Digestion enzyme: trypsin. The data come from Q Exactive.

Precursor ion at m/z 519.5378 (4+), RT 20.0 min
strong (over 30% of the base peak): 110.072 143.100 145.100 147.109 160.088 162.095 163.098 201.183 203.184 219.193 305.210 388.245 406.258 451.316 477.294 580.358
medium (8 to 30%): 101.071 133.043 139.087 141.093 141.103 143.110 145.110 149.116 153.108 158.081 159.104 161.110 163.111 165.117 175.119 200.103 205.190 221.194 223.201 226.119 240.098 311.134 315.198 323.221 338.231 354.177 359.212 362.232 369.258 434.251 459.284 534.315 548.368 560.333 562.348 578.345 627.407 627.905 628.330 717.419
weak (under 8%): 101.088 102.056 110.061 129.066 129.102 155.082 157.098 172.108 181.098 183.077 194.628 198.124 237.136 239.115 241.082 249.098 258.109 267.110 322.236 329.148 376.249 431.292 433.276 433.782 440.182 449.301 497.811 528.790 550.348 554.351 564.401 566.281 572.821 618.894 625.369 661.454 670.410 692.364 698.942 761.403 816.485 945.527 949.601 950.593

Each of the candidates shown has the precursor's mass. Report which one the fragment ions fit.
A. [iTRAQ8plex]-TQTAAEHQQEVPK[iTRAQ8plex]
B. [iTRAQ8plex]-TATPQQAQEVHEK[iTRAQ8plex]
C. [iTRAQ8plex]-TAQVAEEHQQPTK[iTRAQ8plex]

Option B. Series b and y, matched ions: 4 for A, 10 for B and 3 for C.

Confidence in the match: secure
Peak annotations: immonium Q 101.071, immonium E 102.056, immonium H 110.072, whole tag 305.210, int(PQQ) 354.177, y3++ 359.212, b1 406.258, a2 449.301, y1 451.316, b2-H2O 459.284, b2 477.294, y6-NH3++ 528.790, a3 550.348, b3-H2O 560.333, y2-H2O 562.348, y7++ 572.821, b3 578.345, y2 580.358, y8-NH3++ 628.330, y9-NH3++ 692.364, y3 717.419, y4 816.485, y5 945.527